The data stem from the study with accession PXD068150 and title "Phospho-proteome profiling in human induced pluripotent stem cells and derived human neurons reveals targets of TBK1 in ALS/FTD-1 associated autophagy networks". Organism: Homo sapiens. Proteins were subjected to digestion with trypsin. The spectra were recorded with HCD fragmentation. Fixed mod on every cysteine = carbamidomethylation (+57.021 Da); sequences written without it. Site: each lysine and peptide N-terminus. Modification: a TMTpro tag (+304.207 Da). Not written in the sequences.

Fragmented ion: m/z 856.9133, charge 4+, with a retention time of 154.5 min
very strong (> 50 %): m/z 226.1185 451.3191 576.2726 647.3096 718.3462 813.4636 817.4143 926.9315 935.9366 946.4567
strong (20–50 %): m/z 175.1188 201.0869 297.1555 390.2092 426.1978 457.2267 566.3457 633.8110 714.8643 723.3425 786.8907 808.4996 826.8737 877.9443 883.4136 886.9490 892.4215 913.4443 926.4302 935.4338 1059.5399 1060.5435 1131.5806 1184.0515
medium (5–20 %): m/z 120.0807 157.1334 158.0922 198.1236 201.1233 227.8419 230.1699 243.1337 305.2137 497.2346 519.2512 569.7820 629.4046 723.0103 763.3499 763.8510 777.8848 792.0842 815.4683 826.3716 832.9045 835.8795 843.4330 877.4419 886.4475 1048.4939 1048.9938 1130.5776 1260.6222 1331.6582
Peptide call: RVS[+79.9663]GEPQQSGDGSLSPQAEAIEVAAGESAGR [confident, 99%]
Elemental formula: C131[13C]7H228N41[15N]2O56P | Precursor mass error: +0.4 ppm | Source protein: Chloride intracellular channel protein 6 (CLIC6, Q96NY7) | Residues: 291-321 | Protein's organism: Homo sapiens | Order not shown by the fragments: R1-E5, P6-Q7, S9-D11, G12-S15, P16-E19, S28-G30
Identified fragments: [(718.3462, "y8+"), (576.2726, "y6+"), (226.1185, "internal PQ"), (647.3096, "y7+"), (946.4567, "y10+"), (817.4143, "y9+"), (426.1978, "internal PQAE"), (297.1555, "internal PQA"), (926.4302, "b15-H2O++"), (1060.5435, "y11+ isotope"), (175.1188, "y1+"), (390.2092, "y4+"), (826.8737, "b13-H2O++ isotope"), (1059.5399, "y11+"), (883.4136, "b14-NH3++"), (913.4443, "b5+"), (633.8110, "b8++"), (201.0869, "internal AE"), (457.2267, "b5++"), (935.4338, "b15++"), (763.8510, "b11++ isotope"), (815.4683, "b5-H3PO4+"), (826.3716, "b13-H2O++"), (198.1236, "internal PQ-CO"), (158.0922, "y1-NH3+"), (629.4046, "b3-H3PO4+"), (1130.5776, "y12+"), (305.2137, "intact tag"), (763.3499, "b11++"), (886.4475, "b15-H3PO4++"), (497.2346, "b6-NH3++"), (519.2512, "y5+"), (201.1233, "internal SL"), (243.1337, "internal IE"), (569.7820, "b7++")]